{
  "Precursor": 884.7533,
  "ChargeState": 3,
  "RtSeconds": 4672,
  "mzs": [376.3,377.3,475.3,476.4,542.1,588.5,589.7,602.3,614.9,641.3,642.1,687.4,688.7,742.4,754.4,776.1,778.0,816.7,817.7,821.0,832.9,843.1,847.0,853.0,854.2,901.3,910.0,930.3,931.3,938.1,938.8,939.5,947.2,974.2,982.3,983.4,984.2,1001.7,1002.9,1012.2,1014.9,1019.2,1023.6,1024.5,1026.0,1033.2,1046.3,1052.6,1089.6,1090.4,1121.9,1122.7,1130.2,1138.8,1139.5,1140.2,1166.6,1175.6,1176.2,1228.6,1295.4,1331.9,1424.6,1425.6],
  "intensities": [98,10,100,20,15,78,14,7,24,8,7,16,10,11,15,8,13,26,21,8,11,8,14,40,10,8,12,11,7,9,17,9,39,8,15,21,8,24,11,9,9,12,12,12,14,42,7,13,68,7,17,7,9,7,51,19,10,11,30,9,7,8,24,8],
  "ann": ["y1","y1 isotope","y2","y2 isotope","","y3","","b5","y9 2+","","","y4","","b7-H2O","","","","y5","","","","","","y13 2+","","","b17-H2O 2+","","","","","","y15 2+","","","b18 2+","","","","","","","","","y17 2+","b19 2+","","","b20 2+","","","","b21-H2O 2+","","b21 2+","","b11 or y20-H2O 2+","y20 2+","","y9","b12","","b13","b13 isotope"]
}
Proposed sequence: [+42.0106]-MEPSDSASTAM[+15.9949]EEPDSLEVLVK[+229.1629]
Est. probability: 99%
Other candidates: none
Modified residues: acetylation on the N-terminus, oxidation on M11 and a TMT 6/10/11-plex tag on K22
Molecular formula: C108[13C]4H183N24[15N]O44S2
Mass error: -0.6 ppm
Bond coverage: 11 of 21
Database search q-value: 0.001
Precursor neutral mass: 2651.238 Da
Residues the ladder does not order: M1-E2, P3-D5, S6-A7, S8-T9, A10-E12, P14-L17

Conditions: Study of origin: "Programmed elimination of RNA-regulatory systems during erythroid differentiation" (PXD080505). The study covers Homo sapiens and Mus musculus. The study asks how the CTLH (GID) ubiquitin ligase complex, directed by YPEL5, eliminates RNA-regulatory proteins during late erythropoiesis. These runs are the 12 basic reversed-phase fractions of one TMT-multiplexed proteomics experiment on sorted blood reticulocytes, apparently comparing mice deficient in UBE2H or MAEA (CTLH pathway components) with controls. Recorded for this sample: material: sorted blood reticulocytes; method: TMT multiplexed, SPS-MS3 with FAIMS; fraction: BPRP fraction 04. Proteins were cut into peptides with trypsin. Fragment ions were generated by CID. Fragments were measured at unit resolution, so match them within 0.5 m/z.